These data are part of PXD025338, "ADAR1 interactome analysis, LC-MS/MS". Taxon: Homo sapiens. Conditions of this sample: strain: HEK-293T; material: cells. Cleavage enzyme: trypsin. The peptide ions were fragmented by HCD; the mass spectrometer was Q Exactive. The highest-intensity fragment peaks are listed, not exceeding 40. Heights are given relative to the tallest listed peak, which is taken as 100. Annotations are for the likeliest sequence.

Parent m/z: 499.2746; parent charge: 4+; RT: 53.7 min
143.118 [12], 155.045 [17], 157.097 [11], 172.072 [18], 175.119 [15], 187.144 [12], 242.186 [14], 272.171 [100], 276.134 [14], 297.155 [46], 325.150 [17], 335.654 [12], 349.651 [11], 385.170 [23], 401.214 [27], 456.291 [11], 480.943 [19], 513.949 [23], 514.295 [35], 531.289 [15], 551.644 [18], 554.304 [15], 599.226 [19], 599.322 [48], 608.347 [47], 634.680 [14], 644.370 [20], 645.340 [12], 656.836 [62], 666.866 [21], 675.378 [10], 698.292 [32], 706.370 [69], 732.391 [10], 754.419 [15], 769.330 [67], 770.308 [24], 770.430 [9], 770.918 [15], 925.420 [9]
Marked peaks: 155.045 b2-NH3, 172.072 b2, 175.119 y1, 242.186 internal-IK, 272.171 y2, 325.150 b4-NH3, 401.214 y3, 513.949 y13+++, 514.295 y4, 551.644 y14+++, 599.322 y10++, 608.347 y16+++, 645.340 y5, 656.836 y11++, 666.866 b13-NH3++, 675.378 b13++, 706.370 y12++, 732.391 b14-NH3++
Best hit: GNGLIKVN(deam)GRPLEMIEPR [near certain]
Calculated monoisotopic mass: 1993.0779 Da | Precursor error: -4.3 ppm | Share of listed intensity explained: 57% | Backbone bonds with an ion: 11 of 17 | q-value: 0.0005 | Protein: Small ribosomal subunit protein uS9 (RPS16, P62249) | Species: Homo sapiens | Order not shown by the fragments: G1-N2, G3-L4, G9-E13